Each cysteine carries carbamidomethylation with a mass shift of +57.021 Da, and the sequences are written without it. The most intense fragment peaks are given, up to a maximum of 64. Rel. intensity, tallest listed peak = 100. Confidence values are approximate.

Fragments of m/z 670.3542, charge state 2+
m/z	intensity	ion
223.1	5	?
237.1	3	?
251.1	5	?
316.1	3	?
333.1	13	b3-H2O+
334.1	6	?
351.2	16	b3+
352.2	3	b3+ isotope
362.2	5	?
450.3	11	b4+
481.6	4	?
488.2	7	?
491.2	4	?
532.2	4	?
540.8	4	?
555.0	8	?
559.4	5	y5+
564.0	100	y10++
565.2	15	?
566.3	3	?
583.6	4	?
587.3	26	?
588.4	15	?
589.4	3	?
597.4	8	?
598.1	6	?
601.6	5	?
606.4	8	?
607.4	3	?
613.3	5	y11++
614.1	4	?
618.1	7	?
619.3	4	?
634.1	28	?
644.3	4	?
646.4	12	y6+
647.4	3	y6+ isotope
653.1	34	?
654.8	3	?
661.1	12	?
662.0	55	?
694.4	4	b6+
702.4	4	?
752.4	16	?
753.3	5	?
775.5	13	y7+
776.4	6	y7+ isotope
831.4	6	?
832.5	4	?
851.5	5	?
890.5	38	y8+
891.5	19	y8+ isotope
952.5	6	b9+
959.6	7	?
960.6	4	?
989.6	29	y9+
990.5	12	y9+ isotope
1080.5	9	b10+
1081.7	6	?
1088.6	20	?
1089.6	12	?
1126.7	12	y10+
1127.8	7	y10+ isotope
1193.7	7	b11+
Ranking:
- NVHVDESGNKIK | firm
Modifications: none; Precursor error: +3.5 ppm; Explained intensity: 45%; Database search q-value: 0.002; Order taken from the database: G8-N9

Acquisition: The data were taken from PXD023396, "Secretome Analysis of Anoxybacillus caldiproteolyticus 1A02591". Sample origin: Thermaerobacillus caldiproteolyticus. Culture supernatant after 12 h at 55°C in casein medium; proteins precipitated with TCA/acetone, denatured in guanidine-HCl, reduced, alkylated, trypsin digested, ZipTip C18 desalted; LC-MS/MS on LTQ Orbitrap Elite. The sample: strain: 1A02591; material: culture supernatant (secretome); medium: casein medium (0.3% casein, 0.2% yeast extract, artificial seawater, pH 7.5); time: 12 h growth at 55°C; extract: TCA/acetone precipitated proteins, trypsin digest; genome: JAEILW000000000. Proteins were digested with trypsin. The spectra come from LTQ Orbitrap Elite, and fragmentation was by CID. Low-resolution MS/MS; allow 0.5 m/z on fragment masses.